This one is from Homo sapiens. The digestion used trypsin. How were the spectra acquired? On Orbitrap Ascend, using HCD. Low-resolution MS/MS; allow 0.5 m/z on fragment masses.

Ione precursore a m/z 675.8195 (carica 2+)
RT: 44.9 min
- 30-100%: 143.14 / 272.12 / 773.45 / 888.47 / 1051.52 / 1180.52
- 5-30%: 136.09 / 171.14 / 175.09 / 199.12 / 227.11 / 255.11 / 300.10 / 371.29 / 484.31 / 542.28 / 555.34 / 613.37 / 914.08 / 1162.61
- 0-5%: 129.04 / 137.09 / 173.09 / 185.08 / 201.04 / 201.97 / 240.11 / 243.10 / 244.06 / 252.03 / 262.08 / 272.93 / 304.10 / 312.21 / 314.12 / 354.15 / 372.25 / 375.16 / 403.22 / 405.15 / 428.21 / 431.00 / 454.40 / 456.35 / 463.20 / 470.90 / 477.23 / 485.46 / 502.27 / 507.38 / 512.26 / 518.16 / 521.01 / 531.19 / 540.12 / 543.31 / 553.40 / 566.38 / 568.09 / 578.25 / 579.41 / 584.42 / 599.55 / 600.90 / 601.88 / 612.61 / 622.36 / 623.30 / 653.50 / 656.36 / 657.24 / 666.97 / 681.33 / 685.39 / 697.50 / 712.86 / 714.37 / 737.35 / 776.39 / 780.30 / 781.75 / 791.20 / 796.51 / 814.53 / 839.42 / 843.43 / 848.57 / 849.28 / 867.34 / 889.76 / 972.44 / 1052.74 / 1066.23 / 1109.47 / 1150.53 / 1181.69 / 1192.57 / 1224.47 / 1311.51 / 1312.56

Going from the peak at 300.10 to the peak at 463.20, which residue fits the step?
Observed difference: 163.10. Matching residue: tyrosine (Y). Residue mass: 163.06.

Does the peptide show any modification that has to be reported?
Yes. Modification list: carbamidomethylation on the N-terminus and carbamidomethylation on C5.

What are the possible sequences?
[Carbamidomethyl]-IEYDC[Carbamidomethyl]ELVPR
Confidence in the match: 0.85
Other possibilities: another sequence or form (confidence 0.15)

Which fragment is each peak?
136.09 -> immonium Y, 143.14 -> a1, 171.14 -> b1, 175.09 -> y1, 272.12 -> y2 or a2, 300.10 -> b2, 371.29 -> y3, 372.25 -> y3 isotope, 463.20 -> b3, 484.31 -> y4, 485.46 -> y4 isotope, 578.25 -> b4, 613.37 -> y5, 773.45 -> y6, 849.28 -> b6-H2O, 867.34 -> b6, 888.47 -> y7, 1051.52 -> y8, 1162.61 -> y9-H2O, 1180.52 -> y9, 1181.69 -> y9 isotope

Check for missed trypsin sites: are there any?
None were missed.

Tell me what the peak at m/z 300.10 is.
The annotation at m/z 300.10 is b2, which stands for the first 2 residues (IE), charge 1+.